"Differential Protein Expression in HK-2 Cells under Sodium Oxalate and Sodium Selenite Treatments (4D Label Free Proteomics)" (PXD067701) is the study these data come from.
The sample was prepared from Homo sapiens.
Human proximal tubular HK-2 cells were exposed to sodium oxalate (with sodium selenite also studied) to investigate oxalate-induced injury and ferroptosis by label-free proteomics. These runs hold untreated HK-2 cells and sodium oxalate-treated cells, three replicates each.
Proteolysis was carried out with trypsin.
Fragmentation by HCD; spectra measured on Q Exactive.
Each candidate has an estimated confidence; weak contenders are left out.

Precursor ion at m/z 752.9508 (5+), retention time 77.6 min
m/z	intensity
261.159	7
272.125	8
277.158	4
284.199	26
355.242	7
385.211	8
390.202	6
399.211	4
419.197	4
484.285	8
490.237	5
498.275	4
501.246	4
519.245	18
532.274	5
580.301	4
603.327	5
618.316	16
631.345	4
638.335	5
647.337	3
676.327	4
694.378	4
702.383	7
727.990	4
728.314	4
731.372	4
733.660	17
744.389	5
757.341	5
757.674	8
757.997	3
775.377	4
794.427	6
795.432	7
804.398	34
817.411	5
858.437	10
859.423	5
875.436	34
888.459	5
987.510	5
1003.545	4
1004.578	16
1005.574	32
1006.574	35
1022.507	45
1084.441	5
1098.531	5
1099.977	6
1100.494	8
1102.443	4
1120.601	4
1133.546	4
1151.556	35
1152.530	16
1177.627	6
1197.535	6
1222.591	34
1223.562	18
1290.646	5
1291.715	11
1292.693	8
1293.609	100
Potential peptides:
1. EGNELYHC[+57.0215]VIYLAPGDYHC[+57.0215]FHSPTDWTVSHR (prob. 60%)
Assignments: 399.211: y3, 498.275: y4, 501.246: y8^2+, 733.660: y18^3+, 757.341: y19^3+, 757.674: y19^3+ iso1, 1084.441: b9-18, 1098.531: y9, 1099.977: y18^2+, 1102.443: b9, 1197.535: b10-18